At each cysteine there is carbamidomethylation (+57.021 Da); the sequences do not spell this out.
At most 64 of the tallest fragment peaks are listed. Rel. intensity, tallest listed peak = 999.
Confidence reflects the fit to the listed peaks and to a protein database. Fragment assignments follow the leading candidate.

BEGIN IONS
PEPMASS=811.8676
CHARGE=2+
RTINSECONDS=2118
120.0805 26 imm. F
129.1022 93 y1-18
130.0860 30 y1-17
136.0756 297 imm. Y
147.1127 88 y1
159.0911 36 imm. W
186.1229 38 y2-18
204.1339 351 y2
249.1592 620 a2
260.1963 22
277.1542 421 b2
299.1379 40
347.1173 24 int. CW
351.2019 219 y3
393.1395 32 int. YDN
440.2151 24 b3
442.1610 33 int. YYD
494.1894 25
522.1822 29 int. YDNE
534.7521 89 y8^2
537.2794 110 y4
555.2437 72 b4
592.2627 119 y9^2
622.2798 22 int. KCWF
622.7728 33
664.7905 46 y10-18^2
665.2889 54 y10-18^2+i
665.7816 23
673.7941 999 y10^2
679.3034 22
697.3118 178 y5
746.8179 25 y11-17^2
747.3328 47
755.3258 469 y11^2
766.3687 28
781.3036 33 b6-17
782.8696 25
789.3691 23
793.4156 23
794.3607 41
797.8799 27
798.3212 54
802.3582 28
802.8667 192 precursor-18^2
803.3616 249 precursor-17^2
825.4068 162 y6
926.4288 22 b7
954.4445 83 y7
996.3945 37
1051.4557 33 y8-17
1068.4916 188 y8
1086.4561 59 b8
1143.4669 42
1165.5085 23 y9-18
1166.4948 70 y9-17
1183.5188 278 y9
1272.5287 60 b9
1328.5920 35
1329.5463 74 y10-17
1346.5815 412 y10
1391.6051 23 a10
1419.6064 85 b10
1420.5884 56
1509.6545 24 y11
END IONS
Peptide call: LYYDNEKCWFGK [99%]
Chemical formula: C76H103N17O21S
Error: -1.8 ppm
Observed mass: 1621.721 Da
Order taken from the database: none

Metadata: The data were collected using HCD fragmentation. Material: synthetic peptides.